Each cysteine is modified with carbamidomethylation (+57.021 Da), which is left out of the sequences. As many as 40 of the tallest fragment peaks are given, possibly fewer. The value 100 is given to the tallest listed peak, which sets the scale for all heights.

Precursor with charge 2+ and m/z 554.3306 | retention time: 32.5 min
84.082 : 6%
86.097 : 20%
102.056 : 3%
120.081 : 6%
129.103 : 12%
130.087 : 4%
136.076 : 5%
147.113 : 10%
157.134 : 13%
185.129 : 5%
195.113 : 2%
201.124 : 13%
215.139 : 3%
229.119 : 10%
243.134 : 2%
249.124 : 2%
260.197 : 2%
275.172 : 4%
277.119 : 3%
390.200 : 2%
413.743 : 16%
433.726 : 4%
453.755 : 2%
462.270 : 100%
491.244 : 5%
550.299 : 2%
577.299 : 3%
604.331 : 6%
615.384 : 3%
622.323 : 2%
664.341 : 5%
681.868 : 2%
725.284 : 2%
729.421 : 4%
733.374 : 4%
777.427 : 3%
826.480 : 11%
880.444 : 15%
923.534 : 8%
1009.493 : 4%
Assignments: 84.08 Imm-K-NH3, 86.10 Imm-L/I, 129.10 y1-H2O, 130.09 y1-NH3, 147.11 y1, 157.13 a2, 185.13 b2, 195.11 int PP, 260.20 y2, 413.74 y8++, 453.76 y9-NH3++, 462.27 y9++, 550.30 int PPNAGI, 615.38 y6, 729.42 y7, 826.48 y8, 923.53 y9
Proposed peptide: ALPPNAGINLK
Match probability: 99%
Not ruled out: none
Elemental formula: C50H86N14O14
Precursor mass error: +1.7 ppm
Share of listed intensity explained: 67%
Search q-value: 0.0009
Measured neutral mass: 1106.647 Da
Order taken from the database: A1-L2, A6-N9
Likely interfering peptide: VEFEITDGAK, charge 2, m/z 554.78; its peaks: 229.12 b2, 275.17 y3, 390.20 y4, 491.24 y5, 604.33 y6, 733.37 y7, 880.44 y8, 1009.49 y9

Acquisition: Derived from Photorhabdus laumondii. Enzyme used for proteolysis: trypsin. Spectra were acquired on Q Exactive.